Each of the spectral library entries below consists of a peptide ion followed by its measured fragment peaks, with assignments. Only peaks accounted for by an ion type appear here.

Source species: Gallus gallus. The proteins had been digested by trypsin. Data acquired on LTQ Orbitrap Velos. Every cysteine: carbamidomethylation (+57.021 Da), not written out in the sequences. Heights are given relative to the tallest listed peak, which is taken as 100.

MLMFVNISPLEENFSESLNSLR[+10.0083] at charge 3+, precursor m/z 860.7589
102.0552|21% imm. E; 104.0532|5% imm. M; 120.0811|82% imm. F; 185.1276|36% y1; 298.2102|13% y2
340.1855|34% PLE internal; 385.2422|14% y3; 469.2300|24% PLEE internal; 499.2891|35% y4; 583.2713|6% PLEEN internal
612.3713|13% y5; 699.4083|66% y6; 774.3801|10% y13^2; 822.9122|27% y14^2; 828.4489|33% y7
915.4783|100% y8; 1062.5575|36% y9; 1176.5916|62% y10; 1288.5999|12% y11-17; 1305.6239|32% y11
1626.7812|33% y14-18; 1644.7889|18% y14
How sure: very strong